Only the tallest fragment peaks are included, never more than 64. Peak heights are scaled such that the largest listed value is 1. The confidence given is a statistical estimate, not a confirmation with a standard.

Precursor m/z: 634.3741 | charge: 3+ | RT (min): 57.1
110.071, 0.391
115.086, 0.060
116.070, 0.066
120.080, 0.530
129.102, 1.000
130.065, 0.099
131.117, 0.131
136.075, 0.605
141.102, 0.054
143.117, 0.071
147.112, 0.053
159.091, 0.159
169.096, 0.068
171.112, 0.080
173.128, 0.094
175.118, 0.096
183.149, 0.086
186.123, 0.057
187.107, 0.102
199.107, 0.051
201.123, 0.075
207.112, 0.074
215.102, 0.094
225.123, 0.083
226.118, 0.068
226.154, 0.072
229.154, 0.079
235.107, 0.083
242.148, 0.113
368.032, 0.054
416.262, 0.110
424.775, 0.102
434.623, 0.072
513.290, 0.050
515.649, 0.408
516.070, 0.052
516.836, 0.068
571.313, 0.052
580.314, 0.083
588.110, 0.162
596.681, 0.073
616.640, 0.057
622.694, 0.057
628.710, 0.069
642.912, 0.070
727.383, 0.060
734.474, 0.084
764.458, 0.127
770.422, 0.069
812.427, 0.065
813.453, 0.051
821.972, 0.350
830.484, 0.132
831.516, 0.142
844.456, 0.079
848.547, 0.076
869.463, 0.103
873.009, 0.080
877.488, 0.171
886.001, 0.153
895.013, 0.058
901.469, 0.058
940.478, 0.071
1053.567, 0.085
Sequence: LQDNELRALPPLRLPR
How sure: high, 90%
Molecular formula: C84H145N27O23
Precursor error: -0.1 ppm
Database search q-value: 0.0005
Protein match: Vasorin (VASN, Q6EMK4)
Residues the ladder does not order: N4-R7, P10-P15
Explained peaks: y1 (175.118); b2-NH3 (225.123); b2 (242.148); y7-NH3(2+) (416.262); y7(2+) (424.775); y13(3+) (515.649); y9(2+) (516.836); y15(3+) (596.681); y11-NH3(2+) (642.912); y6-NH3 (734.474); y13-NH3(2+) (764.458); y14-NH3(2+) (821.972); y14(2+) (830.484); y7-NH3 (831.516); y7 (848.547); y15-NH3(2+) (886.001); b8 (940.478); b9 (1053.567)

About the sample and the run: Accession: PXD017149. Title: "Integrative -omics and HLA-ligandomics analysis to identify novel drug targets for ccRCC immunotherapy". Organism: Homo sapiens. Experimental condition: material: tumor tissue; clinical group: clear cell renal cell carcinoma; extract: HLA class II peptides (Tü39 and L243 immunoprecipitation). No protease was added before measurement. Run on LTQ Orbitrap, fragmented with HCD.